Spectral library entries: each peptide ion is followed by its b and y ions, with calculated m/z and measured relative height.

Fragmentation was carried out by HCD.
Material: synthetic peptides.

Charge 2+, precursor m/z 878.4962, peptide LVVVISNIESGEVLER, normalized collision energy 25
1232.612 Th, 100 <y11+>
918.453 Th, 72 <y8+>
312.228 Th, 65 <b3+>
411.297 Th, 59 <b4+>
1345.696 Th, 57 <y12+>
213.160 Th, 40 <b2+>
1145.580 Th, 34 <y10+>
789.410 Th, 28 <y7+>
1444.764 Th, 24 <y13+>
1031.537 Th, 23 <y9+>
524.381 Th, 23 <b5+>
702.378 Th, 17 <y6+>
838.540 Th, 16 <b8+>
417.246 Th, 15 <y3+>
516.314 Th, 9 <y4+>
772.420 Th, 9 <y14++>
1543.833 Th, 9 <y14+>
304.162 Th, 8 <y2+>
611.413 Th, 7 <b6+>
725.456 Th, 7 <b7+>
175.119 Th, 7 <y1+>
722.886 Th, 6 <y13++>
673.352 Th, 5 <y12++>
645.357 Th, 4 <y5+>
967.582 Th, 4 <b9+>
1240.678 Th, 3 <b12+>
1339.747 Th, 2 <b13+>
616.810 Th, 2 <y11++>
1054.614 Th, 1 <b10+>
1581.873 Th, 1 <b15+>
573.293 Th, 1 <y10++>
1452.831 Th, 1 <b14+>
821.954 Th, 1 <y15++>

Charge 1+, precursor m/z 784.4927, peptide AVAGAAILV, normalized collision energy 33
441.246 Th, 100 <b6+>
370.208 Th, 58 <b5+>
554.330 Th, 24 <b7+>
231.170 Th, 16 <y2+>
299.171 Th, 15 <b4+>
171.113 Th, 10 <b2+>
242.150 Th, 8 <b3+>
667.414 Th, 4 <b8+>

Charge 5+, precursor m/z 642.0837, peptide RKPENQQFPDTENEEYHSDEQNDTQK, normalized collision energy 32
514.767 Th, 100 <b8++>
441.233 Th, 70 <b7++>
868.853 Th, 67 <y14++>
620.807 Th, 66 <b10++>
376.219 Th, 30 <y3+>
1064.449 Th, 28 <y9+>
1028.527 Th, 27 <b8+>
811.832 Th, 27 <y13++>
605.289 Th, 26 <y5+>
601.258 Th, 24 <y10++>
671.331 Th, 22 <b11++>
147.113 Th, 22 <y1+>
682.789 Th, 22 <y11++>
747.311 Th, 19 <y12++>
377.204 Th, 18 <b6++>
491.246 Th, 16 <y4+>
1201.508 Th, 16 <y10+>
735.852 Th, 15 <b12++>
881.459 Th, 13 <b7+>
933.375 Th, 13 <y15++>
447.890 Th, 13 <b11+++>
862.390 Th, 12 <y7+>
753.400 Th, 12 <b6+>
792.874 Th, 10 <b13++>
977.417 Th, 9 <y8+>
733.348 Th, 9 <y6+>
285.203 Th, 9 <b2+>
275.171 Th, 9 <y2+>
861.357 Th, 8 <y21+++>
294.491 Th, 8 <b7+++>
983.898 Th, 8 <y16++>
1089.938 Th, 6 <y18++>
563.294 Th, 6 <b9++>
625.342 Th, 5 <b5+>
1364.571 Th, 5 <y11+>
511.299 Th, 5 <b4+>
313.174 Th, 4 <b5++>

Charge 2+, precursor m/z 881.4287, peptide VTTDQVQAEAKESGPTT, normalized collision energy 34
545.257 Th, 100 <b5+>
201.123 Th, 91 <b2+>
790.394 Th, 90 <y8+>
990.474 Th, 86 <y10+>
719.357 Th, 86 <y7+>
318.166 Th, 72 <y3+>
919.437 Th, 56 <y9+>
417.198 Th, 55 <b4+>
1118.532 Th, 48 <y11+>
644.325 Th, 33 <b6+>
1217.601 Th, 32 <y12+>
772.384 Th, 28 <b7+>
375.187 Th, 26 <y4+>
843.421 Th, 22 <b8+>
462.219 Th, 22 <y5+>
591.262 Th, 20 <y6+>
972.463 Th, 19 <b9+>
221.113 Th, 16 <y2+>
609.304 Th, 12 <y12++>
1345.659 Th, 7 <y13+>
302.171 Th, 7 <b3+>
1561.734 Th, 6 <y15+>
120.066 Th, 6 <y1+>
1300.638 Th, 5 <b12+>
1460.686 Th, 5 <y14+>
1387.670 Th, 3 <b13+>
1444.691 Th, 3 <b14+>
1043.500 Th, 2 <b10+>